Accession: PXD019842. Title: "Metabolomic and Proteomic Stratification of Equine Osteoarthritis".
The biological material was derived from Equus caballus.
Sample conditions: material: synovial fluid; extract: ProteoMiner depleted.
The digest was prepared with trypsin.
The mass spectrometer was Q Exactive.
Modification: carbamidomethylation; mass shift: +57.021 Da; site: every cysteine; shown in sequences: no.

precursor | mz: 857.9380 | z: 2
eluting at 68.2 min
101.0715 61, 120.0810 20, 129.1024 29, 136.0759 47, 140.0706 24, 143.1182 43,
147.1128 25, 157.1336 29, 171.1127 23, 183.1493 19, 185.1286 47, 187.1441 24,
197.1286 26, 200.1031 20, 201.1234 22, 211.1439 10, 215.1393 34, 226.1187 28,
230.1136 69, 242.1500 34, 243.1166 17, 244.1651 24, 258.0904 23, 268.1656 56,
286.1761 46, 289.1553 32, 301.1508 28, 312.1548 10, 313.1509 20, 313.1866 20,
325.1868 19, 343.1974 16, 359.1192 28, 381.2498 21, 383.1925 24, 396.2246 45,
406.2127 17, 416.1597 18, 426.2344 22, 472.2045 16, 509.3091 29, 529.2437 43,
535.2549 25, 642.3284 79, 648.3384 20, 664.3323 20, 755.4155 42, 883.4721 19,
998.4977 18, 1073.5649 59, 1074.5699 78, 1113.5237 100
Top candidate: IPCSALLQDDITQAVA (0.90)
Modified residues: only the fixed ones
Chemical formula: C73H123N19O26S
Calculated monoisotopic mass: 1713.8607 Da
Precursor mass error: +0.4 ppm
Bonds covered: 7 of 15
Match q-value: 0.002
Species: Equus caballus
Observed mass: 1713.861 Da
Termini: one end was not made by the enzyme
Peak identities:
* 211.1439 = b2
* 529.2437 = b5
* 642.3284 = b6
* 755.4155 = b7
* 883.4721 = b8
* 998.4977 = b9
* 1113.5237 = b10
* 171.1127 = y2-H2O
* 242.1500 = y3-H2O
* 183.1493 = a2
* 301.1508 = int. TQA
* 325.1868 = int. ITQ-H2O
* 343.1974 = int. ITQ
* 359.1192 = int. QDD
* 416.1597 = int. PCSA
* 472.2045 = int. LQDD
* 101.0715 = imm. Q